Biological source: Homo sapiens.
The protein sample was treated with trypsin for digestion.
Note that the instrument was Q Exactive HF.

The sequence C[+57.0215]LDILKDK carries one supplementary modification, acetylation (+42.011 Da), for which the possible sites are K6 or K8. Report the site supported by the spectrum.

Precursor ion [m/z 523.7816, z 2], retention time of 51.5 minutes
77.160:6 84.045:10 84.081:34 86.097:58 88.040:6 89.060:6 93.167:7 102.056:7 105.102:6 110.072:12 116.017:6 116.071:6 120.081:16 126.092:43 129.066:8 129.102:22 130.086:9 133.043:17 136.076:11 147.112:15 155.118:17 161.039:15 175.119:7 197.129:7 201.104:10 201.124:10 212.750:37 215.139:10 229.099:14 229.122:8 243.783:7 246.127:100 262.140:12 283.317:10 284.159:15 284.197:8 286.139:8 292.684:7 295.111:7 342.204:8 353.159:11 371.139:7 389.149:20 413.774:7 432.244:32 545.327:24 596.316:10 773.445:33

Evidence: y1 at 147.112 and y2 at 262.140. Fits K6. Does not fit K8. Position of the modification: K6. Written out: C[+57.0215]LDILK[+42.0106]DK.

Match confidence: high
Fragment matches:
mz,ion
84.081,imm. K-NH3
86.097,imm. L/I
88.040,imm. D
126.092,imm. K(ac)-NH3
129.102,y1-H2O
130.086,y1-NH3
133.043,a1
147.112,y1
246.127,a2
262.140,y2
284.197,internal LK[+42.0106]
286.139,internal K[+42.0106]D
342.204,internal LDI
371.139,b3-H2O
389.149,b3
432.244,y3
545.327,y4
773.445,y6